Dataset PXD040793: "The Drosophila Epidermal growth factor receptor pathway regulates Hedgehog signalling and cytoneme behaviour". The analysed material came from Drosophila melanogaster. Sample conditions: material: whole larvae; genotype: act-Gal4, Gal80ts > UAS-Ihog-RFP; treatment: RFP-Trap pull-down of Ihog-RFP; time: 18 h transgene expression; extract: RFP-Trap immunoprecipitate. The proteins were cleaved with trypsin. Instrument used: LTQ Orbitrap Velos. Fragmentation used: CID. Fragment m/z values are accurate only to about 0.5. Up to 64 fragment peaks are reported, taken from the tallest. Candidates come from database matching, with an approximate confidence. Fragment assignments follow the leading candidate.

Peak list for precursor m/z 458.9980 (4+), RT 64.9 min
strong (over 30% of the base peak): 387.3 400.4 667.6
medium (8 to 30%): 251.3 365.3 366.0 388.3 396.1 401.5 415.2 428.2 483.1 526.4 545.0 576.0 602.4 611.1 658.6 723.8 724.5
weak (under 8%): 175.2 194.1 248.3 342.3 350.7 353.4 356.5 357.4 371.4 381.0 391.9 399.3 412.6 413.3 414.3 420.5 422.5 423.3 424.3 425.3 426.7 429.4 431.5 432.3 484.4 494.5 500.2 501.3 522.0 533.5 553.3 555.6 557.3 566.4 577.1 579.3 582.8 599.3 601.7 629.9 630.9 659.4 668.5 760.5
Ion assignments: y1 175.2 | y3 387.3 | y9++ 526.4 | y10++ 576.0 | b11++ 611.1 | b12++ 667.6 | b13++ 723.8 | b12-H2O++ 658.6 | b13+++ or y4-NH3 483.1 | y3 iso1 388.3
Top hit: ARPNDEVIHSTLLPDR
Match probability: 0.90
Alternative assignments: n/a
Modified residues: none
Elemental formula: C78H129N25O26
Error: +4.8 ppm
Bonds covered: 6 of 15
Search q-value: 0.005
Measured neutral mass: 1831.963 Da
Residues the ladder does not order: A1-E6, I8-T11, P14-D15